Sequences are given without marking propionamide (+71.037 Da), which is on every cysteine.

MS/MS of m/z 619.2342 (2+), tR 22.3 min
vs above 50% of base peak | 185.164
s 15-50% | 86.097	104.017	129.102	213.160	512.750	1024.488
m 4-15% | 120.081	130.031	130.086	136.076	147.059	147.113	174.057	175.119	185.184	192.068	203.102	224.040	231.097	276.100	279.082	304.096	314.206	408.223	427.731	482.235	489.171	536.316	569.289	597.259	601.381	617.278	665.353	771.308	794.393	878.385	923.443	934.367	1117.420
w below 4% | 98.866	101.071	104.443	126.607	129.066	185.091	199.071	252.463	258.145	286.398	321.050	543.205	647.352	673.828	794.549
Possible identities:
1. CEYCDSGYR (90%)
Calculated mass: 1236.4540 Da; Explained intensity: 14%; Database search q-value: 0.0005; From protein: Latent-transforming growth factor beta-binding protein 1 (Ltbp1, Q8CG19); Location: 973-981; Organism: Mus musculus; Precursor neutral mass: 1236.454 Da; Residues the ladder does not order: C1-E2, S6-Y8
Explained peaks:
136.076,imm. Y
147.059,a1
175.119,y1
276.100,a2
304.096,b2
482.235,y4
597.259,y5
771.308,y6
934.367,y7
Another precursor seems to contribute: VITEEEKNFK/2 at m/z 618.83, with y1 147.113, b2 213.160, b3 314.206, y3 408.223, y4 536.316, y7 923.443, y8 1024.488

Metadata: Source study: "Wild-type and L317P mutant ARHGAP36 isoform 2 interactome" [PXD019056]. The material is from Mus musculus. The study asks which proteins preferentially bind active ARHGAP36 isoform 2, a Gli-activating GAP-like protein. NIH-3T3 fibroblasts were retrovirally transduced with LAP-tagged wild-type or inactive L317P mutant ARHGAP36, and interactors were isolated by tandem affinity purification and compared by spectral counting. NIH-3T3 cells expressing LAP-tagged ARHGAP36 (24 h post-transduction) lysed; anti-GFP capture, PreScission elution, S-protein agarose purification; on-bead DTT/acrylamide reduction-alkylation and Trypsin/LysC digestion; nanoLC-MS/MS (Q Exactive HF-X or Orbitrap Fusion), Byonic search, spectral counting. Sample details: strain: NIH-3T3; material: fibroblast cells; treatment: retroviral transduction of ARHGAP36-LAP; time: 24 hours after transduction; medium: DMEM with 10% calf serum; extract: LAP tandem affinity purification (anti-GFP and S-protein beads), on-bead digest. Protease for the digest: trypsin.